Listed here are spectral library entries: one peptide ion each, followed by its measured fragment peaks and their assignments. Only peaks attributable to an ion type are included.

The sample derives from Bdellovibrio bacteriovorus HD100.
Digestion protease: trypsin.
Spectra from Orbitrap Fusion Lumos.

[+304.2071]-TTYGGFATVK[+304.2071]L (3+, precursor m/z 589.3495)
120.081	44	imm(F)
305.213	25	intact tag
406.264	7	b1+
489.297	9	b2-H2O+
507.309	18	b2+
564.402	49	y2+
663.473	9	y3+
727.394	9	b4+
764.516	7	y4+
784.415	100	b5+
903.488	12	a6+
931.485	12	b6+
1085.555	9	b8-H2O+
Chance of being right: 0.99

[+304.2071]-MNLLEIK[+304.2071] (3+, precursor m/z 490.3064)
215.139	6	internal LE-CO
225.123	1	internal LE-H2O
243.134	3	internal LE
282.705	2	y2++
305.214	6	intact tag
408.259	2	a1+
436.254	17	b1+
451.319	75	y1+
522.301	6	a2+
550.297	100	b2+
564.403	38	y2+
635.385	25	a3+
663.381	83	b3+
675.436	9	y3-H2O+
693.446	32	y3+
748.470	3	a4+
759.440	2	b4-NH3+
776.464	12	b4+
806.531	2	y4+
905.507	12	b5+
Chance of being right: 0.99

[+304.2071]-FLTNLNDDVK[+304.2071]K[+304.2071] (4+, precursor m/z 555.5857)
305.214	36	intact tag
442.315	61	y2++
451.319	100	y1+
452.283	53	b1+
491.848	27	y3++
549.362	25	y4++
565.368	65	b2+
606.875	32	y5++
648.404	28	b3-H2O+
663.895	35	y6++
666.413	28	b3+
780.460	56	b4+
Chance of being right: 0.99

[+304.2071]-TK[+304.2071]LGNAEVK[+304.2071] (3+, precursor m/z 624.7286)
305.213	24	intact tag
406.262	18	b1+
419.784	18	b2++
451.319	80	y1+
476.327	26	b3++
504.837	14	b4++
550.387	45	y2+
561.858	33	b5++
597.376	30	b6++
618.724	17	prec-H2O+++
619.056	28	prec-NH3+++
661.899	100	b7++
679.430	24	y3+
711.433	39	b8++
733.962	11	y8++
750.466	19	y4+
921.531	31	y6+
1034.614	12	y7+
1122.712	5	b5+
1193.741	6	b6+
1294.789	6	a7+
1322.790	16	b7+
1421.858	11	b8+
Chance of being right: 0.99

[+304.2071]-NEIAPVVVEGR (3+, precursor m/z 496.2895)
169.133	17	internal PV-CO
197.128	10	internal PV
215.114	2	y2-NH3+
232.140	10	y2+
296.197	7	internal PVV
305.214	3	intact tag
344.156	2	y3-NH3+
361.182	6	y3+
378.223	7	y7++
395.264	2	internal PVVV
419.257	19	b1+
443.225	2	y4-NH3+
460.251	17	y4+
520.305	12	a2+
524.303	1	internal PVVVE
548.299	100	b2+
559.319	48	y5+
633.389	8	a3+
658.387	22	y6+
661.383	33	b3+
704.425	2	a4+
714.415	1	b4-H2O+
732.421	25	b4+
738.414	2	y7-NH3+
755.440	55	y7+
826.477	12	y8+
Chance of being right: 0.99